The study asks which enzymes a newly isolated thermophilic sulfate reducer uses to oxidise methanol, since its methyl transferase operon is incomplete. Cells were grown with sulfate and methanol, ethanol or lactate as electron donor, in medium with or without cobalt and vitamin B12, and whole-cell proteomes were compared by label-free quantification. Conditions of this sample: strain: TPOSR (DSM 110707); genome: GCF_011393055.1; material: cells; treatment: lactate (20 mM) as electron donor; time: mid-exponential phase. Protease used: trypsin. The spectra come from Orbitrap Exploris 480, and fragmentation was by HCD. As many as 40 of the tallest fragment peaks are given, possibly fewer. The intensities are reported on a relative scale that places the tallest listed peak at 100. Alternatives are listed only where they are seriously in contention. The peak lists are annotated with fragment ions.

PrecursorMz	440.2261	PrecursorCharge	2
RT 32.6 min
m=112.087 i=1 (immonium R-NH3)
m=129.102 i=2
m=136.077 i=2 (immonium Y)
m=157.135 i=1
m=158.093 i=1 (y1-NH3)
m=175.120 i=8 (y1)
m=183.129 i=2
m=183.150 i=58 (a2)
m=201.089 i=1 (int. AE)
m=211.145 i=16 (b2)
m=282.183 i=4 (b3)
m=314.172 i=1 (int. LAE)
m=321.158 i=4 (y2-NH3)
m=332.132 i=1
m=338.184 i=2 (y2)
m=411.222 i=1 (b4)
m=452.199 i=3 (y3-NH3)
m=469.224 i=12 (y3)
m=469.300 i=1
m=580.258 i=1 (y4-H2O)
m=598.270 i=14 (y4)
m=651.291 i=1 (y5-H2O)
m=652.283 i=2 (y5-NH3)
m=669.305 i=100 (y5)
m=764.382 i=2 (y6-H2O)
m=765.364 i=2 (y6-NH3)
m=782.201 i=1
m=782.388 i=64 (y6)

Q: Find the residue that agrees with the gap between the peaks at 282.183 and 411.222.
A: Peak-to-peak difference 129.039; matches glutamate (E), residue mass 129.043.

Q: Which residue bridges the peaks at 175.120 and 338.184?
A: The match is tyrosine (Y): gap 163.064, residue mass 163.063.

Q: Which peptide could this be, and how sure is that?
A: {"PLAEMYR": 0.99}

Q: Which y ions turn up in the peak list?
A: y1, y2, y3, y4, y5 and y6.

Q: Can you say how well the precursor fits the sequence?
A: Calculation gives m/z 440.2233, hence an error of +6.4 ppm.

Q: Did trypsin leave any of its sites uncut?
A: It has none.